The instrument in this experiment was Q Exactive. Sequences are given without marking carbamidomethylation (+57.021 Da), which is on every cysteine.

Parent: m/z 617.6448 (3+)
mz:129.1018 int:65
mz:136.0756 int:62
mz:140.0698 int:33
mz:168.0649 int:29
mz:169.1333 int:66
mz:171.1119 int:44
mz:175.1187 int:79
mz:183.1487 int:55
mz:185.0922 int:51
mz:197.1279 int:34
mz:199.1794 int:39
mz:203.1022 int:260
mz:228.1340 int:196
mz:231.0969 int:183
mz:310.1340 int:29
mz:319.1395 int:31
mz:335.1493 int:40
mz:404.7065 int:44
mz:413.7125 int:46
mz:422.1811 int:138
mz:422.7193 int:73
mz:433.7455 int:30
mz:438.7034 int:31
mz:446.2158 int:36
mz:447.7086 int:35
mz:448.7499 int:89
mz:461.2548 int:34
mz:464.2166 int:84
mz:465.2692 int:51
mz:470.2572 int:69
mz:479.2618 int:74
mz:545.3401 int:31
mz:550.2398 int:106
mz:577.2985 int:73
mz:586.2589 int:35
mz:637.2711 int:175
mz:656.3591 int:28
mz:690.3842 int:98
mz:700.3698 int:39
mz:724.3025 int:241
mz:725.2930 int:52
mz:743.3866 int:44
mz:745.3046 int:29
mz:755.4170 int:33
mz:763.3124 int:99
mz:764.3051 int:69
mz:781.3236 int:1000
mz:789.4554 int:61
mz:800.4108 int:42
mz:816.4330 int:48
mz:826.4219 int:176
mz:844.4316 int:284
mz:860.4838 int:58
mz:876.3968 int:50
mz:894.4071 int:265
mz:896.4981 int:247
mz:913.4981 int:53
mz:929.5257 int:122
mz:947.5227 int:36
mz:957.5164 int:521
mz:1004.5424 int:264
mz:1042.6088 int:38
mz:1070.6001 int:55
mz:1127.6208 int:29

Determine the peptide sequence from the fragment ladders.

Taking the precursor at m/z 617.6448 with its charge of 3+, we get a neutral mass of 1849.913 Da.

Starting from water plus a proton (19.018), the y series reads from the C-terminus:
y1 175.1187: +156.1009 = R
y2 335.1493: +160.0306 = C(+57.02)
y3 422.1811: +87.0318 = S
y4 550.2398: +128.0587 = Q
y5 637.2711: +87.0313 = S
y6 724.3025: +87.0314 = S
y7 781.3236: +57.0211 = G
y8 894.4071: +113.0835 = L/I
MH+ - last y ion: 956.51 = an unresolved gap

b series, N-terminal end first, starting from the mass of a proton (1.007):
b 446.2158: +445.2085 = an unresolved gap
b 656.3591: +210.1433 = a gap that may be L/I + P (this step gives no order)
b 743.3866: +87.0275 = S
b 844.4316: +101.0450 = T
b 957.5164: +113.0848 = L/I
b 1070.6001: +113.0837 = L/I
b 1127.6208: +57.0207 = G

Putting the steps together: [gap 445.2085][gap 210.1433]STLLGSSQSCR. This is not a full sequence. Read L as L or I.

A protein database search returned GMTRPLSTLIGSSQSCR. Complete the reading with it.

445.2085 Da is GMTR, whose residues add up to 445.211.
210.1433 Da is PL, whose residues add up to 210.137.
The whole peptide comes to 1849.914 Da, against 1849.913 measured.

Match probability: 99%
Fragment ions:
* 171.1119 = int. IG
* 175.1187 = y1+
* 310.1340 = y5-H2O++
* 319.1395 = y5++
* 335.1493 = y2+
* 413.7125 = b8-H2O++
* 422.1811 = y3+
* 422.7193 = b8++
* 438.7034 = y8-H2O++
* 446.2158 = b4+
* 447.7086 = y8++
* 470.2572 = b9-H2O++
* 479.2618 = b9++
* 550.2398 = y4+
* 637.2711 = y5+
* 656.3591 = b6+
* 724.3025 = y6+
* 743.3866 = b7+
* 763.3124 = y7-H2O+
* 764.3051 = y7-H2O+ isotope
* 781.3236 = y7+
* 816.4330 = a8+
* 826.4219 = b8-H2O+
* 844.4316 = b8+
* 876.3968 = y8-H2O+
* 894.4071 = y8+
* 929.5257 = a9+
* 957.5164 = b9+
* 1042.6088 = a10+
* 1070.6001 = b10+
* 1127.6208 = b11+